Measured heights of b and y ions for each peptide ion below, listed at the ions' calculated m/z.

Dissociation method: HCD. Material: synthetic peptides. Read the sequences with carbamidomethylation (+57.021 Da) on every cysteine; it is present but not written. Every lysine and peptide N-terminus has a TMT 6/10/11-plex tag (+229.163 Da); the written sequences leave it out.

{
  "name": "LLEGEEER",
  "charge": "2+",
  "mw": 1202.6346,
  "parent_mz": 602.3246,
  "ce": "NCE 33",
  "x": [175.119, 304.162, 343.254, 433.204, 456.338, 562.247, 585.381, 619.268, 642.402, 748.311, 771.445, 861.395, 900.488, 1029.530],
  "rel": [70, 100, 39, 18, 19, 1, 29, 24, 10, 8, 25, 16, 29, 13],
  "label": ["y1", "y2", "b1", "y3", "b2", "y4", "b3", "y5", "b4", "y6", "b5", "y7", "b6", "b7"]
}

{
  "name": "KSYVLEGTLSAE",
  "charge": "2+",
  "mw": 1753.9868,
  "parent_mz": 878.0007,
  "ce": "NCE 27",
  "x": [148.060, 219.098, 306.130, 419.214, 587.428, 589.863, 618.374, 668.897, 674.460, 706.325, 725.440, 768.956, 804.474, 819.409, 837.523, 936.592, 1049.676, 1178.719, 1235.740, 1336.788, 1449.872, 1536.904],
  "rel": [5, 4, 4, 3, 4, 21, 15, 75, 2, 2, 74, 100, 28, 3, 5, 13, 13, 14, 7, 13, 8, 2],
  "label": ["y1", "y2", "y3", "y4", "b1", "b6^2+", "b7^2+", "b8^2+", "b2", "y7", "b9^2+", "b10^2+", "b11^2+", "y8", "b3", "b4", "b5", "b6", "b7", "b8", "b9", "b10"]
}

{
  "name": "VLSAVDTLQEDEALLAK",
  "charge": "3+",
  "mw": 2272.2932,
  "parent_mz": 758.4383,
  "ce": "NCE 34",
  "x": [329.239, 376.276, 442.323, 447.313, 529.355, 560.397, 600.392, 673.481, 699.460, 744.518, 814.487, 873.561, 915.535, 988.588, 1028.619, 1117.630, 1156.677, 1245.689, 1285.720],
  "rel": [4, 60, 4, 100, 4, 61, 14, 27, 24, 11, 25, 4, 30, 5, 29, 4, 16, 3, 6],
  "label": ["b1", "y1", "b2", "y2", "b3", "y3", "b4", "y4", "b5", "y5", "b6", "y6", "b7", "y7", "b8", "y8", "b9", "y9", "b10"]
}

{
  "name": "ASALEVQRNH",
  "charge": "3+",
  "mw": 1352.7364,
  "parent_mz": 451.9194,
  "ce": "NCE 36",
  "x": [156.077, 270.120, 277.643, 301.207, 327.178, 388.239, 391.699, 426.221, 459.276, 542.819, 554.279, 572.361, 599.841, 653.348, 701.403, 782.390, 800.472],
  "rel": [25, 5, 2, 10, 6, 35, 1, 8, 100, 6, 24, 38, 6, 16, 22, 8, 2],
  "label": ["y1", "y2", "y4^2+", "b1", "y5^2+", "b2", "y6^2+", "y3", "b3", "b8^2+", "y4", "b4", "b9^2+", "y5", "b5", "y6", "b6"]
}

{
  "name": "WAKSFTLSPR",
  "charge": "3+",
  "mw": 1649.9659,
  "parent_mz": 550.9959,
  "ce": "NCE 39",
  "x": [175.119, 272.172, 359.204, 416.250, 422.776, 466.292, 472.288, 487.287, 539.826, 573.336, 582.851, 590.350, 618.369, 646.892, 690.408, 720.404, 738.934, 807.436],
  "rel": [37, 26, 14, 27, 22, 25, 12, 12, 41, 17, 21, 100, 54, 52, 54, 8, 24, 19],
  "label": ["y1", "y2", "y3", "b1", "b3^2+", "b4^2+", "y4", "b2", "b5^2+", "y5", "y8^2+", "b6^2+", "y9^2+", "b7^2+", "b8^2+", "y6", "b9^2+", "y7"]
}

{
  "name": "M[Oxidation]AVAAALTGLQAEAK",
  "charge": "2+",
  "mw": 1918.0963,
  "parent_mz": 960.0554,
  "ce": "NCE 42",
  "x": [376.276, 377.206, 447.313, 448.243, 547.311, 576.355, 580.348, 618.348, 647.393, 689.385, 760.422, 775.451, 873.507, 888.535, 945.557, 974.554, 1046.604, 1159.688, 1230.725, 1301.763, 1372.800, 1542.905],
  "rel": [100, 42, 95, 33, 19, 34, 2, 17, 38, 12, 12, 19, 3, 8, 24, 1, 15, 7, 7, 4, 5, 2],
  "label": ["y1", "b1", "y2", "b2", "b3", "y3", "y9^2+", "b4", "y4", "b5", "b6", "y5", "b7", "y6", "y7", "b8", "y8", "y9", "y10", "y11", "y12", "y14"]
}

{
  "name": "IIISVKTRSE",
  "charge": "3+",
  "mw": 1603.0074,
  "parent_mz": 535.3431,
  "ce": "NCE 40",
  "x": [148.060, 235.092, 343.254, 391.194, 456.338, 474.787, 492.241, 518.303, 556.894, 569.422, 574.845, 607.418, 631.388, 656.454, 755.523, 849.499, 948.568, 1035.600, 1148.684, 1261.768],
  "rel": [11, 24, 81, 7, 100, 6, 13, 17, 82, 42, 37, 27, 92, 37, 6, 10, 5, 24, 15, 10],
  "label": ["y1", "y2", "b1", "y3", "b2", "y6^2+", "y4", "y7^2+", "b6^2+", "b3", "y8^2+", "b7^2+", "y9^2+", "b4", "b5", "y5", "y6", "y7", "y8", "y9"]
}

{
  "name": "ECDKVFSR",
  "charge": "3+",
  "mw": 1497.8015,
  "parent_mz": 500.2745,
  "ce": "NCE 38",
  "x": [175.119, 262.151, 359.213, 409.219, 433.276, 490.790, 496.268, 508.288, 519.243, 545.802, 570.805, 619.336, 634.270, 662.852],
  "rel": [67, 8, 16, 10, 100, 8, 89, 9, 6, 76, 32, 44, 48, 49],
  "label": ["y1", "y2", "b1", "y3", "y5^2+", "y6^2+", "b4^2+", "y4", "b2", "b5^2+", "y7^2+", "b6^2+", "b3", "b7^2+"]
}

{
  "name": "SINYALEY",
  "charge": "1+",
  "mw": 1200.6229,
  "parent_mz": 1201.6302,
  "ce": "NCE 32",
  "x": [317.202, 430.286, 544.329, 707.393, 778.430, 891.514, 1020.556],
  "rel": [26, 25, 62, 72, 100, 54, 49],
  "label": ["b1", "b2", "b3", "b4", "b5", "b6", "b7"]
}

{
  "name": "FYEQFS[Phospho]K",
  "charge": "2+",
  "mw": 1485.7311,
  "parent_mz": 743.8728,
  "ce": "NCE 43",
  "x": [376.276, 377.239, 540.302, 669.345, 797.403, 944.472],
  "rel": [92, 100, 40, 52, 22, 7],
  "label": ["y1", "b1", "b2", "b3", "b4", "b5"]
}

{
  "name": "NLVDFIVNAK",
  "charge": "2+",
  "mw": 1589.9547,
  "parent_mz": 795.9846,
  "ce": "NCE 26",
  "x": [344.213, 376.276, 447.313, 457.297, 556.366, 561.356, 660.424, 671.393, 773.508, 818.461, 920.577, 931.545, 1030.613, 1035.604, 1134.672, 1144.656, 1215.693, 1247.756],
  "rel": [23, 20, 13, 36, 44, 39, 38, 100, 21, 23, 89, 35, 23, 44, 29, 13, 15, 13],
  "label": ["b1", "y1", "y2", "b2", "b3", "y3", "y4", "b4", "y5", "b5", "y6", "b6", "b7", "y7", "y8", "b8", "b9", "y9"]
}

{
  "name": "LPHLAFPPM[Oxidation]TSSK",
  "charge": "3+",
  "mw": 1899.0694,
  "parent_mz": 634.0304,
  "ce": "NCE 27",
  "x": [289.187, 343.254, 345.729, 376.276, 381.247, 448.241, 454.781, 463.308, 496.768, 503.308, 550.340, 570.302, 577.366, 605.821, 625.352, 651.387, 690.450, 761.487, 798.423, 895.476, 908.556, 992.528],
  "rel": [6, 2, 9, 2, 24, 4, 21, 2, 100, 5, 3, 9, 4, 1, 2, 4, 2, 9, 1, 9, 26, 6],
  "label": ["b3^2+", "b1", "b4^2+", "y1", "b5^2+", "y6^2+", "b6^2+", "y2", "y7^2+", "b7^2+", "y3", "y8^2+", "b3", "y9^2+", "b9^2+", "y4", "b4", "b5", "y5", "y6", "b6", "y7"]
}